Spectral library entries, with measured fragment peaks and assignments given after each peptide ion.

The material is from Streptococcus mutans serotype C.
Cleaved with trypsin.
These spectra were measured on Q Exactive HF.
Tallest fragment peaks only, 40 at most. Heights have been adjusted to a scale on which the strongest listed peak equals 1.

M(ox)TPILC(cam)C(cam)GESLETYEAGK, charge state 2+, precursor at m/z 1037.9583
```text
    1827.804	0.31 "y16 13C"
    1826.812	0.15 "y16"
    1616.694	0.69 "y14"
    1505.573	0.11
    1504.592	0.54
    1503.616	0.83 "y13"
    1486.566	0.15 "y13-NH3"
    1343.573	0.68 "y12"
    1183.534	0.37 "y11"
    997.472	0.45 "y9"
    913.911	0.14 "y16++"
    830.342	0.09
    798.354	0.12
    797.362	0.29 "y7"
    668.327	0.55 "y6"
    567.277	0.31 "y5"
    492.252	0.29
    459.226	0.18 "b4"
    441.214	0.13 "b4-H2O"
    431.227	0.12
    413.216	0.11
    404.211	0.33 "y4"
    324.227	0.28 "internal-PIL"
    303.688	0.40
    275.170	0.51 "y3"
    249.089	0.60 "b2"
    221.095	0.18 "a2"
    216.159	0.85
    211.144	0.65 "internal-PI"
    204.134	0.33 "y2"
    183.148	1.00 "internal-PI-CO"
    157.097	0.11
```
Estimated probability: 0.99

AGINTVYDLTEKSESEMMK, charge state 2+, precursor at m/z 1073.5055
```text
    2019.037	0.06
    1818.901	0.06
    1690.765	0.33
    1689.730	0.20
    1590.704	1.00 "y13"
    1427.642	0.49 "y12"
    1313.586	0.20
    1312.610	0.29 "y11"
    1302.152	0.05
    1199.520	0.36 "y10"
    1186.629	0.06
    1182.507	0.06 "y10-NH3"
    1098.472	0.18 "y9"
    1064.514	0.06 "prec-H2O++"
    969.438	0.21 "y8"
    909.933	0.05
    841.350	0.33 "y7"
    796.359	0.07
    754.308	0.06 "y6"
    715.783	0.05
    625.266	0.21 "y5"
    556.304	0.08 "b6"
    538.301	0.30 "b6-H2O"
    528.313	0.05 "a6"
    511.291	0.06
    510.300	0.05
    457.242	0.15 "b5"
    439.228	0.20 "b5-H2O"
    425.213	0.06
    409.194	0.08 "y3"
    368.192	0.06
    356.191	0.14 "b4"
    315.166	0.05 "internal-NTV"
    311.171	0.07
    297.155	0.06 "internal-NTV-H2O"
    278.152	0.21 "y2"
    228.134	0.07 "internal-IN"
    216.098	0.19 "internal-NT"
    198.086	0.06 "internal-NT-H2O"
    159.091	0.26
```
Estimated probability: 0.99

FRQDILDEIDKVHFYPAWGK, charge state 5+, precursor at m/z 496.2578
```text
    1005.489	0.13 "y8"
    869.429	0.11
    868.426	0.05 "y7"
    852.919	0.04 "y14++"
    837.398	0.04
    805.419	0.03 "b13++"
    795.415	0.05 "y13++"
    721.361	0.16 "y6"
    715.603	0.05
    700.343	0.03
    674.848	0.11
    660.346	0.17 "b5"
    643.320	0.04 "b5-NH3"
    558.302	0.41 "y5"
    547.261	1.00 "b4"
    530.234	0.10 "b4-NH3"
    475.275	0.03
    466.257	0.03
    461.251	0.09 "y4"
    432.235	0.12 "b3"
    400.191	0.04 "internal-RQD"
    391.211	0.04
    390.213	0.22 "y3"
    358.161	0.09 "internal-LDE"
    355.175	0.09 "internal-PAW"
    316.677	0.15
    304.177	0.14 "b2"
    303.681	0.28
    287.149	0.19 "b2-NH3"
    283.144	0.04
    279.655	0.03 "y5++"
    274.134	0.16 "b4++"
    245.076	0.12 "internal-DE"
    229.117	0.18 "internal-DI"
    226.118	0.04
    217.082	0.09 "internal-DE-CO"
    204.133	0.22 "y2"
    201.123	0.14 "internal-DI-CO"
    183.113	0.04
    181.060	0.04
```
Estimated probability: 0.99